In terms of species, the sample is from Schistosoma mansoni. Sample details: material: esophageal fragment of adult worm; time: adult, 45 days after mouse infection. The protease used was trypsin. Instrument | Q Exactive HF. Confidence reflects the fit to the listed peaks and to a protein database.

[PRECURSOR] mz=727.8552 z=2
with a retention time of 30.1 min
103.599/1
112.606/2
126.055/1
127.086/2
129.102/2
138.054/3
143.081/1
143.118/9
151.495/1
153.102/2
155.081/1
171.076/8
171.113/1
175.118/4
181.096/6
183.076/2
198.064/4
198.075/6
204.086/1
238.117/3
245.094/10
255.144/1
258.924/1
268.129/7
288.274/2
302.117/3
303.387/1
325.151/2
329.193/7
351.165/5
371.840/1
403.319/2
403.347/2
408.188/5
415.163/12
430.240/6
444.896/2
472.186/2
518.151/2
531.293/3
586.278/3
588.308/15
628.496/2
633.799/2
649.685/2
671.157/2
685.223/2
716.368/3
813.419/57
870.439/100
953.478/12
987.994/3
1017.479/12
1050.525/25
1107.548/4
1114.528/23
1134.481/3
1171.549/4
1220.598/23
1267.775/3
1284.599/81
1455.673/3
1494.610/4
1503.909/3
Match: GIP(+15.99)GPM(+15.99)GPQGTTGPR
Estimated confidence: 90%
Precursor mass error: -1.7 ppm
Bond coverage: 12 of 14
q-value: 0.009
Protein: Putative collagen alpha-1(V) chain (A0A5K4FDX2)
Protein positions: 308-322
Neutral mass: 1453.696 Da
Peak identities: internal GP-CO (127.086), internal P(+15.99)G-CO (143.081), a(2) (143.118), b(2)-H2O (153.102), internal GP (155.081), internal P(+15.99)G (171.076), b(2) (171.113), y(1) (175.118), internal PM(+15.99) (245.094), y(2)-NH3 (255.144), internal P(+15.99)GP (268.129), internal GPM(+15.99) (302.117), y(3) (329.193), internal P(+15.99)GPM(+15.99) (415.163), y(4) (430.240), internal P(+15.99)GPM(+15.99)G (472.186), y(5) (531.293), y(12)^2 (586.278), y(6) (588.308), y(13)-H2O^2 (633.799), y(7) (716.368), y(8) (813.419), y(9) (870.439), y(10)-CH4SO (953.478), y(10) (1017.479), y(11)-CH4SO (1050.525), y(12)-CH4SO (1107.548), y(11) (1114.528), y(12) (1171.549), y(13)-CH4SO (1220.598), y(13) (1284.599)